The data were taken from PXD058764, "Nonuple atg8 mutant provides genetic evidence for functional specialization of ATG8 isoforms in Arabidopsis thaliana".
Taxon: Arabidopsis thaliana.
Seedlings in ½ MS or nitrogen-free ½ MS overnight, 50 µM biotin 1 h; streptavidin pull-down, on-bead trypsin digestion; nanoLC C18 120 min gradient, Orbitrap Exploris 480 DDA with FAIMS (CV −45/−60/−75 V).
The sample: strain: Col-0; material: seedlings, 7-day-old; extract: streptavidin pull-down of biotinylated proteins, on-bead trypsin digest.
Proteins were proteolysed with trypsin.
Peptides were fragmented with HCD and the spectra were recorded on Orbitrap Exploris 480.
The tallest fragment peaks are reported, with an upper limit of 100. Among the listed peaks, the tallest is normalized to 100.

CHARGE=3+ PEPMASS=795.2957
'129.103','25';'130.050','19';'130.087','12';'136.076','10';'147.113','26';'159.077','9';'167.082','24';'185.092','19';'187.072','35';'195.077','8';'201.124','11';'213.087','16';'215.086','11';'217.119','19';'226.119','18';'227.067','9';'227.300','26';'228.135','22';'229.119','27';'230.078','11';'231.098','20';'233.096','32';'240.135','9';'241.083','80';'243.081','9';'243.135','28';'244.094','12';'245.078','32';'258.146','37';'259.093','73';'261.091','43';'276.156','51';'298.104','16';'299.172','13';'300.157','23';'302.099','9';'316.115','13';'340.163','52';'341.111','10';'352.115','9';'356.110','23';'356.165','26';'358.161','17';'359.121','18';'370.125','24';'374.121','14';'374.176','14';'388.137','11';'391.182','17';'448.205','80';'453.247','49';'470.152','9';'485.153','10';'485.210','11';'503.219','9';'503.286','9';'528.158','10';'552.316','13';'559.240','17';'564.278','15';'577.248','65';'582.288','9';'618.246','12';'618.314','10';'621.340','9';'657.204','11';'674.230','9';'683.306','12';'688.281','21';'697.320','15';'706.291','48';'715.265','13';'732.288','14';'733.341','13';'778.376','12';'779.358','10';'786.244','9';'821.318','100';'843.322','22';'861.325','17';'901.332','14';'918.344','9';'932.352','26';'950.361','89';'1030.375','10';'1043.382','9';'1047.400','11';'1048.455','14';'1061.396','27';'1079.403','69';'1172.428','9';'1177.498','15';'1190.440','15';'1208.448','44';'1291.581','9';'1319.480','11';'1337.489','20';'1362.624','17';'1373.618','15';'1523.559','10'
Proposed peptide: EMLEDNEGEEEEEDEEGDEK
Confidence: confident
Chemical formula: C92H138N22O50S
Theoretical neutral mass: 2382.8653 Da
Mass error: -0.0 ppm
Explained intensity: 70%
Order taken from the database: E1-M2, G8-E9
Labelled peaks:
mz,ion
129.103,y1-18
130.087,y1-17
147.113,y1
159.077,int EG-28
187.072,int EG
227.067,int ED-18
230.078,int DN
231.098,int EE-28
233.096,a2
241.083,int EE-18
243.081,b2-18
243.135,int LE
244.094,int NE
245.078,int ED
258.146,y2-18
259.093,int EE
261.091,b2
276.156,y2
298.104,int EGE-18
302.099,int EGD
316.115,int EGE
341.111,int EDN-18
356.110,int EED-18
356.165,b3-18
358.161,int LED
359.121,int EDN
370.125,int EEE-18
374.121,int EED
374.176,b3
388.137,int EEE
391.182,y3
448.205,y4
485.210,b4-18
503.219,b4
559.240,y5-18
577.248,y5
618.246,b5
688.281,y6-18
706.291,y6
715.265,b6-17
732.288,b6
821.318,y7
843.322,b7-18
861.325,b7
901.332,b8-17
932.352,y8-18
950.361,y8
1030.375,b9-17
1047.400,b9
1061.396,y9-18
1079.403,y9
1190.440,y10-18
1208.448,y10
1319.480,y11-18
1337.489,y11
1523.559,y13